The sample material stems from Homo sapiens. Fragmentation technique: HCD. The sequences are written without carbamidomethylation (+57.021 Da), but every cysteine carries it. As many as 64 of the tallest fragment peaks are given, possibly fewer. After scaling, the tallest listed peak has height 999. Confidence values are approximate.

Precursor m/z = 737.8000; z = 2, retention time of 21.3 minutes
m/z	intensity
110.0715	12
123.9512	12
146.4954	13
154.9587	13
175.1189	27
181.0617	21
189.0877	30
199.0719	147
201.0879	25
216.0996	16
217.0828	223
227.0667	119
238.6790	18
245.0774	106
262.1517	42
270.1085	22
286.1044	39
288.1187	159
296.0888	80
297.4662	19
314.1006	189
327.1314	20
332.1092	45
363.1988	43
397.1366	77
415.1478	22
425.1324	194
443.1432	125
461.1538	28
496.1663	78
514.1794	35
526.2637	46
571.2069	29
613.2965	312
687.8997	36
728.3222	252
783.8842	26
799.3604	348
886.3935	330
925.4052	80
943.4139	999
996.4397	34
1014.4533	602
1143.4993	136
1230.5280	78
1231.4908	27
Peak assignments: 175.12 y1 +R, 262.15 y2 +S, 363.20 y3 +T, 526.26 y4 +Y, 613.30 y5 +S, 728.32 y6 +D, 799.36 y7 +A, 886.39 y8 +S, 943.41 y9 +G, 1014.45 y10 +A, 1143.50 y11 +E, 1230.53 y12 +S, 245.08 b2 +ED, 332.11 b3 +S, 461.15 b4 +E, 925.41 y9-H2O, 996.44 y10-H2O, 227.07 b2-H2O, 314.10 b3-H2O, 443.14 b4-H2O, 514.18 b5-H2O, 571.21 b6-H2O, 217.08 a2, 189.09 int. TS, 201.09 int. EA, 216.10 int. AGS, 270.11 int. SEA-H2O, 288.12 int. SEA
Peptide candidates:
1. EDSEAGSADSYTSR, 90%
Modified residues: none; Elemental formula: C57H87N17O29; Monoisotopic mass: 1473.5856 Da; Mass error: -0.1 ppm; Matched intensity: 84%; Protein match: Voltage-dependent L-type calcium channel subunit beta-3 (CACNB3, P54284); Observed mass: 1473.585 Da